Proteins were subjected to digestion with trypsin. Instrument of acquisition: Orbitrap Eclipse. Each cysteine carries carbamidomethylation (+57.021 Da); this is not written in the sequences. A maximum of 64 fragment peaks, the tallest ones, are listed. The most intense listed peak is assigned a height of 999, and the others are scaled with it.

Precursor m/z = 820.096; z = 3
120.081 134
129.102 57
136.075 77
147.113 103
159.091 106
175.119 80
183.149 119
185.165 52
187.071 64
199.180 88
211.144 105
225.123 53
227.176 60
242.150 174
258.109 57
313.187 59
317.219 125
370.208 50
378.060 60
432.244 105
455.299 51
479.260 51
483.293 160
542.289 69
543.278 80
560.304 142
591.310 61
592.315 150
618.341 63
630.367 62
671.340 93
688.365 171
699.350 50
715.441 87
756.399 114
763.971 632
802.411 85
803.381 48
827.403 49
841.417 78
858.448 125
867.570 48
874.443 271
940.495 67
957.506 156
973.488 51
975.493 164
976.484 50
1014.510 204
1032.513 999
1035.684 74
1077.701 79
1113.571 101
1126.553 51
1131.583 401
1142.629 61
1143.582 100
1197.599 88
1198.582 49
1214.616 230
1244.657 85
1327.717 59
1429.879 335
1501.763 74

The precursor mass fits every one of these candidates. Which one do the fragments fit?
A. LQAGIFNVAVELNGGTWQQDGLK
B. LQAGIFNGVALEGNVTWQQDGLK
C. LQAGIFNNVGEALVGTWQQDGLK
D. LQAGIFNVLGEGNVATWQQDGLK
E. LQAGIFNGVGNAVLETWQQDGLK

The answer is LQAGIFNNVGEALVGTWQQDGLK, option C. Matched ions (b and y): 14 for A, 12 for B, 21 for C, 13 for D and 14 for E.

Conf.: 99%
Annotation: Imm-F = 120.081; y1-18 = 129.102; y1 = 147.113; Imm-W = 159.091; int(GE) = 187.071; b2-17 = 225.123; b2 = 242.150; int(GEA) = 258.109; b3 = 313.187; y3 = 317.219; b4 = 370.208; y4 = 432.244; a5 = 455.299; b5 = 483.293; y5-18 = 542.289; y5-17 = 543.278; y5 = 560.304; b6 = 630.367; y6-17 = 671.340; y6 = 688.365; b8-17 = 841.417; b8 = 858.448; y7 = 874.443; b9-17 = 940.495; b9 = 957.506; y8 = 975.493; y9-18 = 1014.510; y9 = 1032.513; y10-18 = 1113.571; b11-17 = 1126.553; y10 = 1131.583; b11 = 1143.582; b12-17 = 1197.599; b12 = 1214.616; y11 = 1244.657; b13 = 1327.717; y14 = 1501.763